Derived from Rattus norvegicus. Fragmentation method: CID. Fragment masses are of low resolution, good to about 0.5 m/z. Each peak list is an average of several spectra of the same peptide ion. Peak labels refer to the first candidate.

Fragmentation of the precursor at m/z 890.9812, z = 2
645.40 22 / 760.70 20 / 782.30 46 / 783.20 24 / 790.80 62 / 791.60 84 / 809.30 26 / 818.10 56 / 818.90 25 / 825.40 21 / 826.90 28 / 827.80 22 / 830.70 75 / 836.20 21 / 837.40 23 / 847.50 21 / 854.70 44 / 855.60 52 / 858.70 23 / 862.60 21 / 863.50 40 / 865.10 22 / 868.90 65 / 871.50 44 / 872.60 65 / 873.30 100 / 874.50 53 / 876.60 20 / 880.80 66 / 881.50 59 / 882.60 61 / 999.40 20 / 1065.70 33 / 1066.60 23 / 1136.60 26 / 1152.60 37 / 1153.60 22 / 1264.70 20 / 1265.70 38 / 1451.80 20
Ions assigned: y5 645.40; y6 +H 782.30; y9 +GLL 1065.70; y10 +S 1152.60; y11 +L 1265.70; y13 +GE 1451.80; y15 2+ +NK 847.50; b10 999.40; b11 +H 1136.60; b12 +Q 1264.70; b15 2+ +LQE 818.10; y6 M+1 783.20; y9 M+1 1066.60; y10 M+1 1153.60
Leading candidate: SNKGELSGLLHQLQEK
ID confidence: very high, 99%
Calculated mass: 1779.9479 Da | Cleavages seen: 9 of 15 | Order taken from the database: N2-K3, G4-E5, G8-L10, L13-E15